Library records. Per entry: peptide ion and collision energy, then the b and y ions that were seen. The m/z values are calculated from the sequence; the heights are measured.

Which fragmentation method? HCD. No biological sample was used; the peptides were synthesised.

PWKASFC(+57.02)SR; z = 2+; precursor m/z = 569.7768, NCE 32
[
175.119 : 9 "y1"
262.151 : 3 "y2"
284.139 : 50 "b2"
412.234 : 5 "b3"
422.182 : 3 "y3"
428.211 : 19 "y7^2+"
483.271 : 7 "b4"
521.250 : 18 "y8^2+"
656.282 : 35 "y5"
727.319 : 98 "y6"
855.414 : 100 "y7"
964.435 : 1 "b8"
1041.493 : 17 "y8"
]

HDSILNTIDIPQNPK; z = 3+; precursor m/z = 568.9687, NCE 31
[
147.113 : 2 "y1"
244.166 : 7 "y2"
253.093 : 7 "b2"
283.650 : 4 "b5^2+"
292.164 : 14 "y5^2+"
340.125 : 4 "b3"
340.672 : 3 "b6^2+"
348.706 : 2 "y6^2+"
358.208 : 12 "y3"
391.196 : 14 "b7^2+"
453.209 : 25 "b4"
486.267 : 3 "y4"
566.293 : 38 "b5"
583.320 : 100 "y5"
680.336 : 32 "b6"
696.404 : 17 "y6"
781.384 : 30 "b7"
811.431 : 77 "y7"
894.468 : 1 "b8"
924.515 : 6 "y8"
1009.495 : 18 "b9"
1025.563 : 2 "y9"
1122.579 : 1 "b10"
1139.605 : 1 "y10"
]

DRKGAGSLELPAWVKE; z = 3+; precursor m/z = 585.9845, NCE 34
[
148.060 : 14 "y1"
264.648 : 1 "b5^2+"
272.135 : 6 "b2"
276.155 : 54 "y2"
293.159 : 1 "b6^2+"
336.675 : 6 "b7^2+"
365.200 : 66 "y6^2+"
375.224 : 19 "y3"
393.217 : 18 "b8^2+"
400.230 : 5 "b3"
421.742 : 7 "y7^2+"
457.252 : 4 "b4"
457.738 : 53 "b9^2+"
514.280 : 24 "b10^2+"
528.289 : 7 "b5"
561.303 : 22 "y4"
562.807 : 5 "b11^2+"
585.310 : 11 "b6"
586.322 : 12 "y10^2+"
598.325 : 12 "b12^2+"
632.340 : 16 "y5"
672.342 : 14 "b7"
691.365 : 6 "b13^2+"
729.393 : 100 "y6"
740.899 : 4 "b14^2+"
785.426 : 15 "b8"
842.477 : 16 "y7"
914.469 : 58 "b9"
971.520 : 10 "y8"
1027.553 : 20 "b10"
1084.604 : 1 "y9"
1195.643 : 5 "b12"
]

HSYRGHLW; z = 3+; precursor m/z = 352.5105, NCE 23
[
205.097 : 44 "y1"
225.098 : 5 "b2"
318.181 : 13 "y2"
369.675 : 100 "b6^2+"
426.217 : 63 "b7^2+"
459.733 : 13 "y7^2+"
601.284 : 8 "b5"
738.343 : 23 "b6"
]

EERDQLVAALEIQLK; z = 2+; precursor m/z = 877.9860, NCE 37
[
147.113 : 39 "y1"
260.197 : 36 "y2"
388.255 : 7 "y3"
471.238 : 27 "b8^2+"
501.340 : 7 "y4"
506.757 : 17 "b9^2+"
530.221 : 14 "b4"
771.363 : 13 "b6"
870.432 : 20 "b7"
941.469 : 22 "b8"
1012.506 : 53 "b9"
1125.590 : 25 "b10"
1254.632 : 100 "b11"
1367.717 : 20 "b12"
1495.775 : 18 "b13"
]